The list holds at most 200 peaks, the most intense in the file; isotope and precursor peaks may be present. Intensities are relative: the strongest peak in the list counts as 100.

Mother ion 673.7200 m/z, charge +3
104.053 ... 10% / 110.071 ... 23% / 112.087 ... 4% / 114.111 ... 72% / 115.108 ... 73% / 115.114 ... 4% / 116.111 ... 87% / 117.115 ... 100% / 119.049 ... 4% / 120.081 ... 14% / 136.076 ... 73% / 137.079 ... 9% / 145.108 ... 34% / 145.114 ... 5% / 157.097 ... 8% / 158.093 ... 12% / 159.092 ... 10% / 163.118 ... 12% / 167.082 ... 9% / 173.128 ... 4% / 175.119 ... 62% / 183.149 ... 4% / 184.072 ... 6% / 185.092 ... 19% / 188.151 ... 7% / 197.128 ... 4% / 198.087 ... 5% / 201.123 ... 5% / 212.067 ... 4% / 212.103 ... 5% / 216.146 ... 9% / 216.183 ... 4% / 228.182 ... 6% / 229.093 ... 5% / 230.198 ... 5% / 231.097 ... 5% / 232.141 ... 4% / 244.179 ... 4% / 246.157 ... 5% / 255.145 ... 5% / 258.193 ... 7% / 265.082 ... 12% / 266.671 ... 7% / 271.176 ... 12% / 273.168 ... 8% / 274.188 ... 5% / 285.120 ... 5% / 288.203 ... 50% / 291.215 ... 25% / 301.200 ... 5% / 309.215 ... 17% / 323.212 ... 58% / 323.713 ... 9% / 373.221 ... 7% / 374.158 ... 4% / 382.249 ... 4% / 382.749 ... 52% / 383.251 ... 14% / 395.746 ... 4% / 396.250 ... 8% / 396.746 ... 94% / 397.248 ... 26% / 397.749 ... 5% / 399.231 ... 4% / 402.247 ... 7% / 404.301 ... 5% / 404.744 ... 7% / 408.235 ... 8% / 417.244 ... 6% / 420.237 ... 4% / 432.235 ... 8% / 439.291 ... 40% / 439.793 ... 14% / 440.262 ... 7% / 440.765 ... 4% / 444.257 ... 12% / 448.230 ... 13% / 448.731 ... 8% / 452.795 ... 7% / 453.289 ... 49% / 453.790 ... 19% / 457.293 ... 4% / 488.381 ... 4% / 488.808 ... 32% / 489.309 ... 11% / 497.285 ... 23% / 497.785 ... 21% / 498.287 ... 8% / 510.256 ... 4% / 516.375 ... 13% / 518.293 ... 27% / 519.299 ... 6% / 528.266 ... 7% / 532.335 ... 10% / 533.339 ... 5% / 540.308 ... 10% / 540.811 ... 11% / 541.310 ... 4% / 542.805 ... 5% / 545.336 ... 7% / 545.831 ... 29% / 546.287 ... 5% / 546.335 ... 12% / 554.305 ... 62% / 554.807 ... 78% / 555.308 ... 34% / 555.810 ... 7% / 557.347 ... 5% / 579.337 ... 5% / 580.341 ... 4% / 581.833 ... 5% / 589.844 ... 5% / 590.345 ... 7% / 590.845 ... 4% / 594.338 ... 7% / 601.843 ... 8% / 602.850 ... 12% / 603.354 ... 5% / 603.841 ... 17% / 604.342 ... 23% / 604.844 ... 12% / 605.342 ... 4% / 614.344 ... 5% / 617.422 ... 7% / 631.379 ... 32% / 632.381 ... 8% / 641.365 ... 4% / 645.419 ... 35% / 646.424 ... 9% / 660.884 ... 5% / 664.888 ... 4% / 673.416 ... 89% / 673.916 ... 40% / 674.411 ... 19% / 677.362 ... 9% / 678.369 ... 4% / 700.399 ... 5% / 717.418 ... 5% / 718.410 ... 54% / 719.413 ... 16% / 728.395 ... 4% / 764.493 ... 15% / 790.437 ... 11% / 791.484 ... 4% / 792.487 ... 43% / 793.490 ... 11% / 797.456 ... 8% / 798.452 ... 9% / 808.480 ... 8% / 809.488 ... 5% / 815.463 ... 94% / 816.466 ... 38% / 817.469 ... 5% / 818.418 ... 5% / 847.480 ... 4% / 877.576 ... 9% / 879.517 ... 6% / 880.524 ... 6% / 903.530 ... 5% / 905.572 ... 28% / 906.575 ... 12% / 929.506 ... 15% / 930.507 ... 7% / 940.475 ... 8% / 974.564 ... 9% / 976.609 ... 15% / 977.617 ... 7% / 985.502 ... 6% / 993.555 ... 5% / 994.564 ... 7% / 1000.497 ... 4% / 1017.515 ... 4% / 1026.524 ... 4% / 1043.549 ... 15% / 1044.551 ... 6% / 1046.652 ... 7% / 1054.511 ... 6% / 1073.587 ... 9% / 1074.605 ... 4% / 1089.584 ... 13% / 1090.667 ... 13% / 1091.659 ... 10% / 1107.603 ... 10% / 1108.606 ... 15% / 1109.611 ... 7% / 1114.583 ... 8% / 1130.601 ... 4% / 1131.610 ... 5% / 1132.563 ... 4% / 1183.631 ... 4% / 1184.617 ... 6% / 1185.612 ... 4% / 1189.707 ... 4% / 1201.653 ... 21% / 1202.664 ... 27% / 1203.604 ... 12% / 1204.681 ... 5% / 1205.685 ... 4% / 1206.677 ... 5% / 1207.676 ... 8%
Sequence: (itraq4)-VK(itraq4)EFLANNPSLTEIR, 99%
Theoretical neutral mass: 2018.1404 Da
Share of listed intensity explained: 52%
Cleavages seen: 14 of 14
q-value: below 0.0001
Protein match: Dynein axonemal heavy chain 8 (Dnah8, Q91XQ0)
Residues: 1263-1277
Taxon: Mus musculus
Measured neutral mass: 2018.138 Da
Assignments:
ion	m/z
Imm-R-NH3	112.09
tag reporter	114.11
tag reporter	115.11
tag reporter	115.11
tag reporter	116.11
tag reporter	117.12
Imm-F	120.08
intact tag	145.11
int PS-CO	157.10
y(1)-NH3	158.09
int PS-H2O	167.08
int SL-CO	173.13
y(1)	175.12
int PS	185.09
int SL	201.12
int NP	212.10
a(1)	216.18
int NN	229.09
int TE	231.10
b(1)	244.18
y(2)-NH3	271.18
y(2)	288.20
b(3)(2+)	323.21
b(3)(2+) iso1	323.71
b(4)(2+)	396.75
b(4)(2+) iso1	397.25
b(4)(2+) iso2	397.75
y(3)-H2O	399.23
int K(itraq4)E	402.25
y(7)(2+)	408.24
y(3)	417.24
b(5)(2+)	453.29
b(5)(2+) iso1	453.79
a(2)	488.38
b(6)(2+)	488.81
b(6)(2+) iso1	489.31
b(2)	516.38
y(4)	518.29
y(4) iso1	519.30
int PSLTE	528.27
b(7)(2+)	545.83
b(7)(2+) iso1	546.34
b(8)-NH3(2+)	594.34
b(8)(2+)	602.85
b(8)(2+) iso1	603.35
y(11)(2+)	614.34
a(3)	617.42
y(5)	631.38
y(5) iso1	632.38
b(3)	645.42
b(3) iso1	646.42
y(6)-H2O	700.40
y(6)	718.41
y(6) iso1	719.41
a(4)	764.49
b(4)	792.49
b(4) iso1	793.49
y(7)-H2O	797.46
y(7)	815.46
y(7) iso1	816.47
y(7) iso2	817.47
a(5)	877.58
b(5)	905.57
b(5) iso1	906.58
y(8)	929.51
y(8) iso1	930.51
b(6)	976.61
b(6) iso1	977.62
y(9)-NH3	1026.52
y(9)	1043.55
y(9) iso1	1044.55
y(10)	1114.58

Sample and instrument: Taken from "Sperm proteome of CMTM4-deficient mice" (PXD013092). The sample comes from Mus musculus. Digestion protease: trypsin. Data acquired on Q Exactive.